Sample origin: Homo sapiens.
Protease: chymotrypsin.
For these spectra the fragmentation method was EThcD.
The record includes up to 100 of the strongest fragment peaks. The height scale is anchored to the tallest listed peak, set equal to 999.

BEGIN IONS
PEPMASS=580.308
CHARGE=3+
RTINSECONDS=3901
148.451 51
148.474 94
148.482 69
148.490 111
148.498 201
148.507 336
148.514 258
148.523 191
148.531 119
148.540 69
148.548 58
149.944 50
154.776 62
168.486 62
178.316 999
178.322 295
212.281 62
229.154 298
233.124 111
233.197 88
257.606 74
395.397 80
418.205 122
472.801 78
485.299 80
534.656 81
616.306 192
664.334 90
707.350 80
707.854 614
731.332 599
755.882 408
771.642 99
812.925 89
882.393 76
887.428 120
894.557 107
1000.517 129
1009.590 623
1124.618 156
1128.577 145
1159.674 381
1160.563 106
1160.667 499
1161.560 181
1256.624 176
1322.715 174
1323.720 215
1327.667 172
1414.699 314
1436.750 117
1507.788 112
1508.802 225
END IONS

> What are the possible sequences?
1. TNANTPDRLQQASLPL | very high

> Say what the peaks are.
229.154 -> y2, 1009.590 -> z9, 1124.618 -> z10, 1322.715 -> z12, 1436.750 -> z13, 1507.788 -> z14, 755.882 -> b14^2+, 233.124 -> c2, 418.205 -> c4, 616.306 -> c6, 731.332 -> c7, 887.428 -> c8, 1000.517 -> c9, 1128.577 -> c10, 1256.624 -> c11, 1327.667 -> c12, 664.334 -> c12^2+, 1414.699 -> c13, 707.854 -> c13^2+, 812.925 -> c15^2+, 485.299 -> z5+H, 1323.720 -> z12+H, 1508.802 -> z14+H

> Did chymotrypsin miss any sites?
1 skipped, after L9.

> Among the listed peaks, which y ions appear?
y2.